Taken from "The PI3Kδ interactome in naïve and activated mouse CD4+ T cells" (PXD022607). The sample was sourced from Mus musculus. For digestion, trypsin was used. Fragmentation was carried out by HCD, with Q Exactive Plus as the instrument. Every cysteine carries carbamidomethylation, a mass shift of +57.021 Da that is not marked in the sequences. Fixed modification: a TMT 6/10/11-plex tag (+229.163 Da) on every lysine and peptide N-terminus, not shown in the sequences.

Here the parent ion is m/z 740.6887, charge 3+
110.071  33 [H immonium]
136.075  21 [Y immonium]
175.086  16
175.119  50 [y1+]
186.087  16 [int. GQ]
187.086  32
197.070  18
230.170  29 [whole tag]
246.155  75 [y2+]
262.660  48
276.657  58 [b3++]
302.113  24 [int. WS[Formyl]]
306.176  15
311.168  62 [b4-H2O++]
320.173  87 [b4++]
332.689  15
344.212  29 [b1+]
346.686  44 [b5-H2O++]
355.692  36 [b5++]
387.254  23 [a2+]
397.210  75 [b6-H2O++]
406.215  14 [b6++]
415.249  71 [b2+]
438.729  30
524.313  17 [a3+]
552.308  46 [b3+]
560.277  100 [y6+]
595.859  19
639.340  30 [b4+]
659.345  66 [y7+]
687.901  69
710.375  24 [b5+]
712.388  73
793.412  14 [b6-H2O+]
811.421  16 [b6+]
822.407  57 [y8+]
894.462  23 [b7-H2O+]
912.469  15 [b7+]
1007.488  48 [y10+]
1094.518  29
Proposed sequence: NAHSATTWS[Formyl]GQYVGGAEAR
Conf.: 45%
Next best: NAHSATT[Formyl]WSGQYVGGAEAR, probability 15%